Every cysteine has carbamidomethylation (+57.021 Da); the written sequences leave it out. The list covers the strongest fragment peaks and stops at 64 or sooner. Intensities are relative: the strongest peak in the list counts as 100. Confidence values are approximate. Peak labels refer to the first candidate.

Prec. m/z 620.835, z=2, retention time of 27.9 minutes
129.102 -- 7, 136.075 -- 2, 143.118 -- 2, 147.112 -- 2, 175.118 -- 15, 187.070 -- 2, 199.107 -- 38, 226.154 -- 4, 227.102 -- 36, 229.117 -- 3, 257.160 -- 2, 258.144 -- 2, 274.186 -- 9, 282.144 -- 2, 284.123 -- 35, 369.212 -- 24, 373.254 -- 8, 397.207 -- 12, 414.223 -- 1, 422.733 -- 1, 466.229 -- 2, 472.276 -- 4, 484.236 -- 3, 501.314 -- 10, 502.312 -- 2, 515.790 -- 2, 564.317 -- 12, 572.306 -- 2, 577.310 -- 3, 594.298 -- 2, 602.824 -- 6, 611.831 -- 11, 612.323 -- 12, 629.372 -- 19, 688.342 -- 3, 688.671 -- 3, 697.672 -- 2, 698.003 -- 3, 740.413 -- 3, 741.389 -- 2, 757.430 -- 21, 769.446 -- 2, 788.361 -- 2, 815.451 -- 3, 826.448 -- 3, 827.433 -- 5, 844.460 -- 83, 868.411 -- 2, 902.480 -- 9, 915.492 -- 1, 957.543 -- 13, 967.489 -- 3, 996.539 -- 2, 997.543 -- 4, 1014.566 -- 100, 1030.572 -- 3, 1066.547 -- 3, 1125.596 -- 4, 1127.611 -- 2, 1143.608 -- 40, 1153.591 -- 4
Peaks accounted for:
175.118 y1
274.186 y2
373.254 y3
501.314 y4
629.372 y5
757.430 y6
844.460 y7
422.733 y7²⁺
957.543 y8
1014.566 y9
1143.608 y10
572.306 y10²⁺
227.102 b2
284.123 b3
397.207 b4
484.236 b5
868.411 b8
967.489 b9
1066.547 b10
257.160 y2-NH3
826.448 y7-H2O
827.433 y7-NH3
414.223 y7-NH3²⁺
997.543 y9-NH3
1125.596 y10-H2O
466.229 b5-H2O
199.107 a2
369.212 a4
611.831 precursor-H2O²⁺
612.323 precursor-NH3²⁺
187.070 internal-EG
258.144 internal-GLS
Rank 1: PEGLSQQQVVR (prob. 99%)
Calculated monoisotopic mass: 1239.6571 Da | Intensity explained: 85% | Neutral mass: 1239.655 Da | Residues the ladder does not order: none

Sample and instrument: The material is from Homo sapiens. Method used for fragmentation: HCD.